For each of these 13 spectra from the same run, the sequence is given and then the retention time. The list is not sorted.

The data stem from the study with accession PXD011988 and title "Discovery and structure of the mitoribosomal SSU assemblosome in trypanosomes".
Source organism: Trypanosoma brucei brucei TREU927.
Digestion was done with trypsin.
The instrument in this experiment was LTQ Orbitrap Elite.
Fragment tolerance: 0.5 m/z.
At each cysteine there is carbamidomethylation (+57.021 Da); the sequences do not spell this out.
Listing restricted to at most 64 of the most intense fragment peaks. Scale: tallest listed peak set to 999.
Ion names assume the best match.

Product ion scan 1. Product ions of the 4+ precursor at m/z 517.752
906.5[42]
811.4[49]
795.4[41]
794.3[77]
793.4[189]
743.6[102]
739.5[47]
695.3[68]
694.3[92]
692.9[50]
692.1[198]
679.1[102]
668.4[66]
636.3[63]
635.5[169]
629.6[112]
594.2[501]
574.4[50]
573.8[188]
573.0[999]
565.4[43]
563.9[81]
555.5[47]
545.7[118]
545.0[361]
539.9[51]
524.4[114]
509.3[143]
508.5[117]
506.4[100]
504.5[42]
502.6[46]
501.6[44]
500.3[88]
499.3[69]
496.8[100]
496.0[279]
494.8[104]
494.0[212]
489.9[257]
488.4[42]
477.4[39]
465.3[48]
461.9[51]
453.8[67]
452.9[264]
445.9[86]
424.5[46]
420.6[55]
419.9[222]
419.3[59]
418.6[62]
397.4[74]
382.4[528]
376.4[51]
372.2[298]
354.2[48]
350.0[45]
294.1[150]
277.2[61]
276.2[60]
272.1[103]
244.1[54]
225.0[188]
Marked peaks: y5 at 668.4, y8²⁺ at 524.4, y9²⁺ at 573.0, y9³⁺ at 382.4, y10²⁺ at 629.6, y11²⁺ at 679.1, y12²⁺ at 743.6, y12³⁺ at 496.0, y13³⁺ at 545.0, y14³⁺ at 594.2, b6 at 811.4, y9-H2O²⁺ at 563.9, b2-NH3 at 272.1, b5-H2O at 694.3, b6-H2O at 793.4, b7-H2O at 906.5, b10-H2O²⁺ at 635.5
Likeliest peptide: QCFFEVLPHEIPHQMR
Posterior probability: 99%
tR = 43.6 min

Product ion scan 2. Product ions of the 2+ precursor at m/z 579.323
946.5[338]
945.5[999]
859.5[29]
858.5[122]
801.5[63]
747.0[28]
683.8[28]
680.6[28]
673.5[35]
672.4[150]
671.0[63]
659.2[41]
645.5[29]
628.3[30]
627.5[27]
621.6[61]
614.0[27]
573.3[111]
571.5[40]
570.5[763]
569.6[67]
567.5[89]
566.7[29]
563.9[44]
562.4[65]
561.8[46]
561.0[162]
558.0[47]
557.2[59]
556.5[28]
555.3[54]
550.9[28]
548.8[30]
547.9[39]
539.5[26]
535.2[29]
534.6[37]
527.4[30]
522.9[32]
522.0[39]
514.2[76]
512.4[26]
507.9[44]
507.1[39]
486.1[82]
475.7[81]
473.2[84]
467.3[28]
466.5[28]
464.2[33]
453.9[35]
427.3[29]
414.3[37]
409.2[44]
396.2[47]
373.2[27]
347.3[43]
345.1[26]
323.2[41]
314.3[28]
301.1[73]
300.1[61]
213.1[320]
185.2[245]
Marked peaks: y3 at 347.3, y5 at 573.3, y6 at 672.4, y7 at 801.5, y8 at 858.5, y9 at 945.5, y9²⁺ at 473.2, b2 at 213.1, b3 at 300.1, b5 at 486.1, y5-H2O at 555.3, a2 at 185.2, precursor-H2O²⁺ at 570.5, y6 iso1 at 673.5, y8 iso1 at 859.5, y9 iso1 at 946.5
Likeliest peptide: IVSGEVPESIK
Posterior probability: 99%
tR = 19.4 min

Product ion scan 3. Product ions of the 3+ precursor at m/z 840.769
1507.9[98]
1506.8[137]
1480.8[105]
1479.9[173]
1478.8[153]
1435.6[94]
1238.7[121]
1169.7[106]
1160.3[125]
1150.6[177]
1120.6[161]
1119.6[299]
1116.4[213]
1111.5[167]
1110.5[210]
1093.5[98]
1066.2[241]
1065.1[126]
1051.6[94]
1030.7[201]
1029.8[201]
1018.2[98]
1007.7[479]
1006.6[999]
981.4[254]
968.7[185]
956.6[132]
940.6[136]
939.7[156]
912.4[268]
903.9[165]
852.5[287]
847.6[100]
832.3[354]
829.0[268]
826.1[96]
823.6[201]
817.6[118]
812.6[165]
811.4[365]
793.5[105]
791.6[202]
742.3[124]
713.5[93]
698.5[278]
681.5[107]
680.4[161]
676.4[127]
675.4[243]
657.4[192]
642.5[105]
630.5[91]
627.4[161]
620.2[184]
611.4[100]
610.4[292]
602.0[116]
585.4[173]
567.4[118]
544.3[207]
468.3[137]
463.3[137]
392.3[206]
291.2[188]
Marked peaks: y3 at 291.2, y4 at 392.3, y5 at 463.3, y6 at 610.4, y8 at 852.5, y9 at 981.4, y10 at 1110.5, y11 at 1238.7, y14²⁺ at 791.6, y17²⁺ at 968.7, y18²⁺ at 1018.2, b6 at 585.4, b7 at 698.5, b8 at 811.4, b9 at 939.7, b11 at 1169.7, b18²⁺ at 1029.8, b19²⁺ at 1065.1, y10-NH3 at 1093.5, b5-H2O at 468.3, b6-H2O at 567.4, b7-H2O at 680.4, b8-H2O at 793.5, b10-NH3 at 1051.6, b15-H2O²⁺ at 826.1, y6 iso1 at 611.4, b8 iso1 at 812.6, y10 iso1 at 1111.5
Likeliest peptide: LAATEVLLQETLQEENQFATSGK
Posterior probability: 99%
tR = 73.8 min

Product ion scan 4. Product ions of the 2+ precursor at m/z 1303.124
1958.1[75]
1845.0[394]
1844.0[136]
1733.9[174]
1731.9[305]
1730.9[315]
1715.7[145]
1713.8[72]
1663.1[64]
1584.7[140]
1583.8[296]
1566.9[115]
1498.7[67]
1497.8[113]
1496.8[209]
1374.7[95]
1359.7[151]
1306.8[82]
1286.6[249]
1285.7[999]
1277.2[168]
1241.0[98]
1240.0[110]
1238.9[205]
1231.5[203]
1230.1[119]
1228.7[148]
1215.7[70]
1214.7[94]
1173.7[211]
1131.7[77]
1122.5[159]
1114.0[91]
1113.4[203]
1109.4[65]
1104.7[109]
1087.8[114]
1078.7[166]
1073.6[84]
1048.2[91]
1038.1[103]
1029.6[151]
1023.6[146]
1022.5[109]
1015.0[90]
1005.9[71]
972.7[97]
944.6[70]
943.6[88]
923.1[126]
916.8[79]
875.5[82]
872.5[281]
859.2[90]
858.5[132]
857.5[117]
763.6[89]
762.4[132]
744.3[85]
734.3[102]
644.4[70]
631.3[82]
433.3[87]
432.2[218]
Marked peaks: y4 at 432.2, y6 at 644.4, y8 at 872.5, y9 at 943.6, y11 at 1231.5, y12 at 1359.7, y13 at 1496.8, y14 at 1583.8, y15 at 1730.9, y16 at 1844.0, y19²⁺ at 1104.7, y21²⁺ at 1238.9, b6 at 762.4, b7 at 875.5, b8 at 1022.5, b9 at 1109.4, b11 at 1374.7, b14 at 1733.9, b17²⁺ at 1038.1, b18²⁺ at 1087.8, y11-NH3 at 1214.7, y15-NH3 at 1713.8, b5-H2O at 631.3, b6-H2O at 744.3, b7-H2O at 857.5, b7-NH3 at 858.5, b10-H2O at 1228.7, a6 at 734.3, y4 iso1 at 433.3, y11-NH3 iso1 at 1215.7, y13 iso1 at 1497.8, y14 iso1 at 1584.7, y15 iso1 at 1731.9
Likeliest peptide: EMHNHLLFSHQQCAPMLVSPTK
Posterior probability: 99%
tR = 27.8 min

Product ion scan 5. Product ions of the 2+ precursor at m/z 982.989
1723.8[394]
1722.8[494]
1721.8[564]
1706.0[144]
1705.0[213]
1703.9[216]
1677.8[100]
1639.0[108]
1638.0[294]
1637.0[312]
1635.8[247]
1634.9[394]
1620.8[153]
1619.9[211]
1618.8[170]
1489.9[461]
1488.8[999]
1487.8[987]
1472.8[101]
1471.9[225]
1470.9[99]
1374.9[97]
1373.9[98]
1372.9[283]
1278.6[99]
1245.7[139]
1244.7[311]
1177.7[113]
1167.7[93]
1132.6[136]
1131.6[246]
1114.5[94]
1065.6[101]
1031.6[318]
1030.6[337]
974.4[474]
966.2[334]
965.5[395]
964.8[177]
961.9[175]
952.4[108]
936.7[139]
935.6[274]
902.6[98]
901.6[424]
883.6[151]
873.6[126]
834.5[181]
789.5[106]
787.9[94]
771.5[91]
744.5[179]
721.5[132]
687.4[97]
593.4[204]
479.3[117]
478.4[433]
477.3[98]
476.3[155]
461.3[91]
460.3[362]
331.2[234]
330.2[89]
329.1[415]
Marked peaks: y3 at 331.2, y4 at 478.4, y5 at 593.4, y6 at 721.5, y7 at 834.5, y8 at 935.6, y10 at 1177.7, y13 at 1489.9, y14 at 1637.0, b3 at 329.1, b4 at 476.3, b6 at 687.4, b8 at 901.6, b9 at 1030.6, b10 at 1131.6, b11 at 1244.7, b12 at 1372.9, b13 at 1487.8, b13²⁺ at 744.5, b14 at 1634.9, b15 at 1721.8, y4-H2O at 460.3, y13-H2O at 1471.9, y14-NH3 at 1619.9, b7-NH3 at 771.5, b8-H2O at 883.6, b15-H2O at 1703.9, precursor-H2O²⁺ at 974.4, y4 iso1 at 479.3, b8 iso1 at 902.6, y8 iso1 at 936.7, b10 iso1 at 1132.6, b11 iso1 at 1245.7, b12 iso1 at 1373.9, b13 iso1 at 1488.8, y14-NH3 iso1 at 1620.8, b14 iso1 at 1635.8, y14 iso1 at 1638.0, b15-H2O iso1 at 1705.0, b15 iso1 at 1722.8
Likeliest peptide: RGDFPNTLETLQDFSPK
Posterior probability: 99%
tR = 50.8 min

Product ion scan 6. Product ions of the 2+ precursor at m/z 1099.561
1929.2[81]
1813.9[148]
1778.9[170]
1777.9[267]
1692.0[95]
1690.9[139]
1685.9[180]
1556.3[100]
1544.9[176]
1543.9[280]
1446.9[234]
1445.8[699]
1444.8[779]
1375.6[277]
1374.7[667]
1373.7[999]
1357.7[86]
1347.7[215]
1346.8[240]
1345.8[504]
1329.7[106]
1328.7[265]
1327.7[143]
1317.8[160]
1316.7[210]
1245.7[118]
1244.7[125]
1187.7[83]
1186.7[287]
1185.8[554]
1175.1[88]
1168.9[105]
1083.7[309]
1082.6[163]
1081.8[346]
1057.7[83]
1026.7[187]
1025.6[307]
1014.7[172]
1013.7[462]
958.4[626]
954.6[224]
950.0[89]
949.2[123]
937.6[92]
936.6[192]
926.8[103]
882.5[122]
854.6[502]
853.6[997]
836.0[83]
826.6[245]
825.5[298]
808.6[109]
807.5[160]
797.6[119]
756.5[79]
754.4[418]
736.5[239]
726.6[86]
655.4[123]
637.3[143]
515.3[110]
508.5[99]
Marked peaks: y6 at 756.5, y7 at 853.6, y8 at 954.6, y9 at 1025.6, y10 at 1185.8, y11 at 1316.7, y12 at 1373.7, y13 at 1444.8, y14 at 1543.9, y15 at 1690.9, y16 at 1777.9, y17²⁺ at 958.4, b5 at 508.5, b6 at 655.4, b7 at 754.4, b8 at 825.5, b9 at 882.5, b10 at 1013.7, b12 at 1244.7, b13 at 1345.8, b17 at 1813.9, y8-H2O at 936.6, y17-H2O²⁺ at 949.2, b7-H2O at 736.5, b8-H2O at 807.5, b13-H2O at 1327.7, a7 at 726.6, a8 at 797.6, y7 iso1 at 854.6, y9 iso1 at 1026.7, y10 iso1 at 1186.7, b12 iso1 at 1245.7, y11 iso1 at 1317.8, b13 iso1 at 1346.8, y12 iso1 at 1374.7, y13 iso1 at 1445.8, y14 iso1 at 1544.9, y15 iso1 at 1692.0, y16 iso1 at 1778.9
Likeliest peptide: LGLHSFVAGMCATPLEELPR
Posterior probability: 99%
tR = 59.2 min

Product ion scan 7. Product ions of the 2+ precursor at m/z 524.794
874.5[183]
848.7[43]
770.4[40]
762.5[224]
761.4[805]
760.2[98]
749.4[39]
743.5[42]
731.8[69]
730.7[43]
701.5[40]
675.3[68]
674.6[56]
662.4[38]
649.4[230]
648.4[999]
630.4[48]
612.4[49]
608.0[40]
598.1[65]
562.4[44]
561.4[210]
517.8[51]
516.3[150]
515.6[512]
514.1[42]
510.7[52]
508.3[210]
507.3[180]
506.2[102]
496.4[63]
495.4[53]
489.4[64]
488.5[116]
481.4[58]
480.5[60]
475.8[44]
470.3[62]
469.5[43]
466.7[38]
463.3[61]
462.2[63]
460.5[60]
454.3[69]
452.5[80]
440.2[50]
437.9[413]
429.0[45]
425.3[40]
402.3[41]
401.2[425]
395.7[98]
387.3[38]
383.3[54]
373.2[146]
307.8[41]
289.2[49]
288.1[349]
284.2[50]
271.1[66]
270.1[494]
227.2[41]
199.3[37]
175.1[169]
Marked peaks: y4 at 561.4, y5 at 648.4, y6 at 761.4, y7²⁺ at 437.9, b5 at 488.5, b5-H2O at 470.3, a4 at 373.2, b2 or y1 at 175.1, b3-H2O or y2-H2O at 270.1, b3 or y2 at 288.1, y3 or b4 at 401.2, y7 or b8 at 874.5, precursor-H2O²⁺ at 515.6, y4 iso1 at 562.4, y5 iso1 at 649.4, y6 iso1 at 762.5
Likeliest peptide: SSIISCLLR
Posterior probability: 99%
tR = 46.8 min

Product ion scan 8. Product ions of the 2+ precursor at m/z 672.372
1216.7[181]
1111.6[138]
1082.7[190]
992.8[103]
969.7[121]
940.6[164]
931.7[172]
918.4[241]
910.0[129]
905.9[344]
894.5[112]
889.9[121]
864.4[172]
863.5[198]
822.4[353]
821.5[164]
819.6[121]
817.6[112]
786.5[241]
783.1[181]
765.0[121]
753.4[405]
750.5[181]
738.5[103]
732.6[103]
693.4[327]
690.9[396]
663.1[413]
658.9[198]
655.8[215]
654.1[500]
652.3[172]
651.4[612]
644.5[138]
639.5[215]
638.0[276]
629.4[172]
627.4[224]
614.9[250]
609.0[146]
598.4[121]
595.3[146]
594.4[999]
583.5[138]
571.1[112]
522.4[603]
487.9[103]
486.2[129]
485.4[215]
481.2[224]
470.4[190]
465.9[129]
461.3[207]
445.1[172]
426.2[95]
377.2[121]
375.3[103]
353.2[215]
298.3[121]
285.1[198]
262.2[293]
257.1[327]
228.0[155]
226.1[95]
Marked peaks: y2 at 262.2, y3 at 375.3, y4 at 522.4, y5 at 651.4, y6 at 750.5, y7 at 863.5, b3 at 353.2, b4 at 481.2, b5 at 594.4, b6 at 693.4, b7 at 822.4, b9 at 1082.7, precursor-H2O²⁺ at 663.1, b5 iso1 at 595.3, y5 iso1 at 652.3
Likeliest peptide: [-17.0265]-QIQQLVEFLSR
Posterior probability: 99%
tR = 101.2 min

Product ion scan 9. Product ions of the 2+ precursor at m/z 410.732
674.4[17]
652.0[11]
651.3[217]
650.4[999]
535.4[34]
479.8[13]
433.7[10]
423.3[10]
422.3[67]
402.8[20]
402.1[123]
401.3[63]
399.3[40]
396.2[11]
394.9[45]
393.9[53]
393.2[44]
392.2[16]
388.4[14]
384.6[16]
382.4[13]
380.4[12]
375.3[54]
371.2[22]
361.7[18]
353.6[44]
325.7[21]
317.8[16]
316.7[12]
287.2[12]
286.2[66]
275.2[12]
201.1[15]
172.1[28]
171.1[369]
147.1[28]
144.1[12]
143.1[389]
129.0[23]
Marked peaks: y1 at 147.1, y3 at 422.3, y4 at 535.4, y5 at 650.4, y5²⁺ at 325.7, y6²⁺ at 375.3, b2 at 171.1, b3 at 286.2, b4 at 399.3, a2 at 143.1, a4 at 371.2, y3 iso1 at 423.3, y5 iso1 at 651.3
Likeliest peptide: AVDLFQK
Posterior probability: 99%
tR = 20.0 min

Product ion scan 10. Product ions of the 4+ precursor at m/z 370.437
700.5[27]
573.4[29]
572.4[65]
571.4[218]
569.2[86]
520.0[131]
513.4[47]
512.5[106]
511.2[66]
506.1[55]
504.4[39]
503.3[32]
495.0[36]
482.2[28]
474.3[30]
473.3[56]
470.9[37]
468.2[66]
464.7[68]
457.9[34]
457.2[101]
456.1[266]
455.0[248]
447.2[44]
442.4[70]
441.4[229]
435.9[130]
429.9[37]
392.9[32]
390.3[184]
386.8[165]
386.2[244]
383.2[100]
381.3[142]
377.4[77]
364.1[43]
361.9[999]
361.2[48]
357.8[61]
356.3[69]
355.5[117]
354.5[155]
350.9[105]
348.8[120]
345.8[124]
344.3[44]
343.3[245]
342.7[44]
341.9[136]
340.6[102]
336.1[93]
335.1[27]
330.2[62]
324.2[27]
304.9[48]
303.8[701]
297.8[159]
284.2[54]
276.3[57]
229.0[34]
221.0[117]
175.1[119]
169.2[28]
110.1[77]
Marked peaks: y1 at 175.1, y3 at 441.4, y5²⁺ at 350.9, y6²⁺ at 386.2, y7²⁺ at 455.0, y7³⁺ at 303.8, y8²⁺ at 512.5, b3 at 343.3, b5 at 571.4, b7²⁺ at 390.3, b9²⁺ at 520.0, b6-H2O²⁺ at 345.8, b7-H2O²⁺ at 381.3, b8²⁺ or b4 at 456.1, y4 or y9²⁺ at 569.2, H immonium at 110.1, y3 iso1 at 442.4, b5 iso1 at 572.4
Likeliest peptide: RSVLDHAMQHER
Posterior probability: 99%
tR = 4.9 min

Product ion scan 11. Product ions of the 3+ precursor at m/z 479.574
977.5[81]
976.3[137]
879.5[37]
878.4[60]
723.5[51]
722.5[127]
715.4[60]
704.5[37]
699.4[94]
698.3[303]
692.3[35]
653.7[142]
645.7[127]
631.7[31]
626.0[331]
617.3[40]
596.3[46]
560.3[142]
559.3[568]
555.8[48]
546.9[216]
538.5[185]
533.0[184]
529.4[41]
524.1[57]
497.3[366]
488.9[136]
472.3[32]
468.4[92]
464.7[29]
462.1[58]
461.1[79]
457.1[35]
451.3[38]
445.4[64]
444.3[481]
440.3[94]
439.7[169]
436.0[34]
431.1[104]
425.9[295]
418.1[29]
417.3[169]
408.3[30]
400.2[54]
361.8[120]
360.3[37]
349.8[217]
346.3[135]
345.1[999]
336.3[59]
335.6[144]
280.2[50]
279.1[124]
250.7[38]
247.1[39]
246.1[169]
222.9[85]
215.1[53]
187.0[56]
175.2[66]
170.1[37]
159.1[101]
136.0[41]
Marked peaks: y1 at 175.2, y2 at 246.1, y3 at 345.1, y4 at 444.3, y4²⁺ at 222.9, y5 at 559.3, y6 at 722.5, y6²⁺ at 361.8, y10²⁺ at 626.0, b3 at 400.2, b4 at 529.4, b5 at 715.4, b6 at 878.4, b6²⁺ at 439.7, b7²⁺ at 497.3, b8²⁺ at 546.9, b9²⁺ at 596.3, b10²⁺ at 631.7, Y immonium at 136.0, W immonium at 159.1, y4 iso1 at 445.4, y5 iso1 at 560.3, y6 iso1 at 723.5, b6 iso1 at 879.5
Likeliest peptide: WGREWYDVVAR
Posterior probability: 99%
tR = 41.2 min

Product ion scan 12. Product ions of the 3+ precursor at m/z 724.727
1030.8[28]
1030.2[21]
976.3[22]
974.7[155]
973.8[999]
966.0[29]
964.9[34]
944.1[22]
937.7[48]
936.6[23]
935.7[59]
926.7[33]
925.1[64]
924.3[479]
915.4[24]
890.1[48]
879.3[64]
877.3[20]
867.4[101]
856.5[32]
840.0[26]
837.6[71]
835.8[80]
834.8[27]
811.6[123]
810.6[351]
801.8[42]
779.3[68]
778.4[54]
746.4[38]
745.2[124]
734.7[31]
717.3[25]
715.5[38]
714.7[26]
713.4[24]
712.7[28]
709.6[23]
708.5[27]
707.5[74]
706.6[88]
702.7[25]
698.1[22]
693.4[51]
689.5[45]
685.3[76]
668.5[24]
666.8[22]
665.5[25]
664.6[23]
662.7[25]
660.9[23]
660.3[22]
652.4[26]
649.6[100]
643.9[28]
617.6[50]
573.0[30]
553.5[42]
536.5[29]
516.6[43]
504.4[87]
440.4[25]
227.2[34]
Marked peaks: y4 at 504.4, y6 at 746.4, y12²⁺ at 745.2, y13²⁺ at 810.6, y14²⁺ at 867.4, y15²⁺ at 924.3, y16²⁺ at 973.8, y17²⁺ at 1030.2, b2 at 227.2, b5 at 553.5, b11²⁺ or y16³⁺ at 649.6
Likeliest peptide: IIVNLMQESLREELSLER
Posterior probability: 99%
tR = 62.3 min

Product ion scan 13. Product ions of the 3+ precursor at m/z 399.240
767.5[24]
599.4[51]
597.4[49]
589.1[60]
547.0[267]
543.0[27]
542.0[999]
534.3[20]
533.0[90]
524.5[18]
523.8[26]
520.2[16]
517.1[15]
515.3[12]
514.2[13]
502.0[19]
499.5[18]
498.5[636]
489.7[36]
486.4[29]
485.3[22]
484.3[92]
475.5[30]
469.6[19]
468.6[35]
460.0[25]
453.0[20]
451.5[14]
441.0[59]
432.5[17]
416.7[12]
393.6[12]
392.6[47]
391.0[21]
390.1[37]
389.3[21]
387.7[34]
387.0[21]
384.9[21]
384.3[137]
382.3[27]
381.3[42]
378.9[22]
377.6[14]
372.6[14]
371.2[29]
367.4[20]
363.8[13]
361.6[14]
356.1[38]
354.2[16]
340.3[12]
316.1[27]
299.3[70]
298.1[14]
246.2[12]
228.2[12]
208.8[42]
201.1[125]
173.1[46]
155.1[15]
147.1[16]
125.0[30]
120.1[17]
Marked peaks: y4 at 484.3, y5 at 597.4, y7 at 767.5, y7²⁺ at 384.3, y8²⁺ at 441.0, y9²⁺ at 498.5, y10²⁺ at 542.0, b2 at 201.1, b3 at 316.1, b5 at 486.4, b6 at 599.4, y10-H2O²⁺ at 533.0, a2 at 173.1, y4 iso1 at 485.3
Likeliest peptide: LSDIGLLTHVK
Posterior probability: 99%
tR = 29.8 min